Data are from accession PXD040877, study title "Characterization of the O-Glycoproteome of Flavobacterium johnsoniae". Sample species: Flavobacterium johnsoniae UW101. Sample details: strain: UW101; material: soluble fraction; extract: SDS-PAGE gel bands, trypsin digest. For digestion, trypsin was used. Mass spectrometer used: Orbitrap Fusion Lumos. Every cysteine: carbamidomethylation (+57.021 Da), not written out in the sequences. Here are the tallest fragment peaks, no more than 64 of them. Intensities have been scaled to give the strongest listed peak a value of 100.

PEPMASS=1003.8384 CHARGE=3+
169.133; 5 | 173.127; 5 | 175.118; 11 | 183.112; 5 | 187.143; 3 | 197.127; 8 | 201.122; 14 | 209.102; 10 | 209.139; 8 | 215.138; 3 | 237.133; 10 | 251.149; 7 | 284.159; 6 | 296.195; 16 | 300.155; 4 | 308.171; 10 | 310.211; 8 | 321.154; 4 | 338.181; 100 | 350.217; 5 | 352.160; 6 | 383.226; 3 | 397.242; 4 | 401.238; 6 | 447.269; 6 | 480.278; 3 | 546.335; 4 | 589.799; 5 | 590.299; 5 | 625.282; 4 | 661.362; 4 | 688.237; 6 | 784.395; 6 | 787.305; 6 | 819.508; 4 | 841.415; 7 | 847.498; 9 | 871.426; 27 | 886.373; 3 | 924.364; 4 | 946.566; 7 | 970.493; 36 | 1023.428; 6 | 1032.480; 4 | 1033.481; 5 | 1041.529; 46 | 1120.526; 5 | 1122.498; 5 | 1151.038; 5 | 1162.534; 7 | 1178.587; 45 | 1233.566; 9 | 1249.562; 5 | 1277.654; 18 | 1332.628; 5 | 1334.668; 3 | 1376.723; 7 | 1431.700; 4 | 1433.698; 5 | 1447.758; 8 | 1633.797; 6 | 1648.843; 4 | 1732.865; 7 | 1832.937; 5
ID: VTLSPVLHVN(deam)ADDAEAVVHAVSFALDYR
Assignment confidence: 80%
Observed mass: 3008.493 Da
Marked peaks: 169.133 [internal PV-CO], 173.127 [a2], 175.118 [y1], 183.112 [b2-H2O], 187.143 [internal TL-CO], 197.127 [internal PV], 201.122 [b2], 209.102 [internal HA], 209.139 [internal HV-CO], 215.138 [internal TL], 237.133 [internal HV], 251.149 [internal LH], 284.159 [internal SPV], 296.195 [b3-H2O], 300.155 [internal EAV], 308.171 [internal VHA], 310.211 [internal PVL], 321.154 [y2-NH3], 338.181 [y2], 350.217 [internal VLH], 352.160 [internal HVN(deam)], 383.226 [b4-H2O], 397.242 [internal LSPV], 401.238 [b4], 447.269 [internal PVLH], 480.278 [b5-H2O], 546.335 [internal PVLHV], 589.799 [y10++], 590.299 [y10++ isotope], 661.362 [internal PVLHVN(deam)], 784.395 [y6], 819.508 [a8], 847.498 [b8], 871.426 [y7], 946.566 [b9], 970.493 [y8], 1032.480 [y19++], 1041.529 [y9], 1178.587 [y10], 1277.654 [y11], 1376.723 [y12], 1447.758 [y13], 1633.797 [b16], 1732.865 [b17]